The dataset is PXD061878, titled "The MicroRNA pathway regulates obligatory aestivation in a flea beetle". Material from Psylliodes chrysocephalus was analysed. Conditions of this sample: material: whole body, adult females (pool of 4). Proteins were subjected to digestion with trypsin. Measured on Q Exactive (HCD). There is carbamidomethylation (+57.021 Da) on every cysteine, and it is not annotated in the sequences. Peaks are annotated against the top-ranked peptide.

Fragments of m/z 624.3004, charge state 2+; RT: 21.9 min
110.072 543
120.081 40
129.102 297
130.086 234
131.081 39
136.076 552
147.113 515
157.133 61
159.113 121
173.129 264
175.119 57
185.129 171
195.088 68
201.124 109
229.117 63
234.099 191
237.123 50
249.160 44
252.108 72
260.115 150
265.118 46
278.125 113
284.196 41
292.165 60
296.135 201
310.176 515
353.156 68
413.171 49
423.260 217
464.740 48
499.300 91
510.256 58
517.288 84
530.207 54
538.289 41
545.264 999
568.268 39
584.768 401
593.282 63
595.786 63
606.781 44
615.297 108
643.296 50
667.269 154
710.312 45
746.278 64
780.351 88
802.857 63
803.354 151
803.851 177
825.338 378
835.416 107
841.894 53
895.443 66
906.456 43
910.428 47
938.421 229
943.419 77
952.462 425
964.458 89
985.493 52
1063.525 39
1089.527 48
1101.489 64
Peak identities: y1 at 147.113, y2 at 310.176, y3 at 423.260, y4 at 538.289, y7 at 895.443, y8 at 952.462, y9 at 1089.527, y9²⁺ at 545.264, y10²⁺ at 595.786, b3 at 296.135, b4 at 353.156, b7 at 710.312, b8 at 825.338, b8²⁺ at 413.171, b9 at 938.421, b10 at 1101.489, y1-H2O at 129.102, y1-NH3 at 130.086, y2-H2O at 292.165, b3-H2O at 278.125, a2 at 131.081, a9 at 910.428, parent-H2O²⁺ at 615.297, HG internal at 195.088, LD-CO internal at 201.124, LD internal at 229.117, Imm-H at 110.072, Imm-Y at 136.076
Candidate peptides: {"GTHGS(fo)ELDIYK": 0.85, "other": 0.15}
Theoretical neutral mass: 1246.5830 Da
Precursor error: +2.6 ppm
Cleavages seen: 8 of 10
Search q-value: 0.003
Precursor neutral mass: 1246.586 Da
Order not fixed by the main ion series: S5-L7